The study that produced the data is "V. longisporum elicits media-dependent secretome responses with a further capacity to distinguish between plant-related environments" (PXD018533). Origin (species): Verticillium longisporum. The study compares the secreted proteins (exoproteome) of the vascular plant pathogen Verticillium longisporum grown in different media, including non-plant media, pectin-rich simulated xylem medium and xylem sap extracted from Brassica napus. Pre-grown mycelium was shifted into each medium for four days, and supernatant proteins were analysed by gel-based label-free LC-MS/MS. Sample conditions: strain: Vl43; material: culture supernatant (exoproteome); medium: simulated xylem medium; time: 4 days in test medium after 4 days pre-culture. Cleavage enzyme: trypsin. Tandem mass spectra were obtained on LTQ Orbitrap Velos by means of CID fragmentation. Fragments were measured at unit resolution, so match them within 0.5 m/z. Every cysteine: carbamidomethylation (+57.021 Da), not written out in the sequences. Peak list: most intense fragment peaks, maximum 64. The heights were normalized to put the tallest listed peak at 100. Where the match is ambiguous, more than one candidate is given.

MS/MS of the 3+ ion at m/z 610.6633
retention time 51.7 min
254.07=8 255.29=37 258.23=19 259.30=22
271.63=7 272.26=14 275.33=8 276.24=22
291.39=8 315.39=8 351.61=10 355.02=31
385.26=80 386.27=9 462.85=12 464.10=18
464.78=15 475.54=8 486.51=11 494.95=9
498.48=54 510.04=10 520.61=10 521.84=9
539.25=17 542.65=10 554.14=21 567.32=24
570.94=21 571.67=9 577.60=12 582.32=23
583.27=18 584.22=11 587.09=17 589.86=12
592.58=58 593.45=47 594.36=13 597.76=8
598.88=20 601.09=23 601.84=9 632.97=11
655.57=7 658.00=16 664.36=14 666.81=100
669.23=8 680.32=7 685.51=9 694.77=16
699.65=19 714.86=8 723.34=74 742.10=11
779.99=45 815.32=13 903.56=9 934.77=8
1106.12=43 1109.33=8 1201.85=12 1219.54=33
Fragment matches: {"y2": 272.26, "y3": 385.26, "y4": 498.48, "y15 2+": 815.32, "b3": 315.39, "b11 2+": 554.14, "b12": 1219.54, "b13 2+": 666.81, "b14 2+": 723.34, "b15 2+": 779.99, "y2-H2O": 254.07, "b6-H2O": 582.32, "b13-H2O 2+": 658.00}
Sequence: ISNVADNGYDGLLIIPR 99%
Chemical formula: C81H132N22O26 | Monoisotopic mass: 1828.9683 Da | Error: -0.1 ppm | Intensity explained: 38% | Cleavages seen: 7 of 16 | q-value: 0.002 | Neutral mass: 1828.968 Da